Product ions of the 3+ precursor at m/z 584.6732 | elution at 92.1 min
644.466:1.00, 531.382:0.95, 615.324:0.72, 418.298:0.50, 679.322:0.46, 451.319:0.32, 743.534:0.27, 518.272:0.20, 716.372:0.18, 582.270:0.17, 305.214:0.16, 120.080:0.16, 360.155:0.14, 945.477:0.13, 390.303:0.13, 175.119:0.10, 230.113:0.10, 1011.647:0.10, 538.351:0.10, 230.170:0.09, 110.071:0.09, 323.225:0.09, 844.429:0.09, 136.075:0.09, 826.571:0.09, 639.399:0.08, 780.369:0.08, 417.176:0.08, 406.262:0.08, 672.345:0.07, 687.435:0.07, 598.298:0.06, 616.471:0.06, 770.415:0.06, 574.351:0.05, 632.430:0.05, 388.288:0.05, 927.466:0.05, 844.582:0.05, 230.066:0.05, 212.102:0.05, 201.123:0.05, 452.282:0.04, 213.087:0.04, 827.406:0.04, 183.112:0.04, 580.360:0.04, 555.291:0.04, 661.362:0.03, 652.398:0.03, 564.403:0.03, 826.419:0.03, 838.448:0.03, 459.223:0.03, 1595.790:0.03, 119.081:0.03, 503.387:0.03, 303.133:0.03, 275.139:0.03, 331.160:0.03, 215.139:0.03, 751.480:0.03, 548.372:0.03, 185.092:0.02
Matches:
1) [TMTpro]-ILIVTQTPPYM[Oxidation]R - confident
Modifications: a TMTpro tag on the N-terminus and oxidation on M11
Elemental formula: C74[13C]7H135N17[15N]2O21S
Theoretical neutral mass: 1750.9976 Da
Bonds covered: 9 of 11
Protein's organism: Mus musculus
Measured neutral mass: 1750.998 Da
Assignments:
644.466 → b3
531.382 → b2
615.324 → y5-CH4SO
418.298 → b1
679.322 → y5
743.534 → b4
518.272 → y4-CH4SO
716.372 → y6-CH4SO
582.270 → y4
305.214 → intact tag
945.477 → y8-CH4SO
390.303 → a1
175.119 → y1
230.113 → int TQ
844.429 → y7-CH4SO
136.075 → Imm-Y
826.571 → b5-H2O
780.369 → y6
616.471 → a3
844.582 → b5
212.102 → int TQ-H2O
201.123 → int VT
183.112 → int VT-H2O
459.223 → int TPPY
503.387 → a2
331.160 → int TQT

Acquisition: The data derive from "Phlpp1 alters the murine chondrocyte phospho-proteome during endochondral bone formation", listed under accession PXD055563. The material is from Mus musculus. Experimental condition: material: chondrocytes; extract: total protein (unenriched); fraction: 09. The protease here was trypsin. The data come from Orbitrap Fusion Lumos.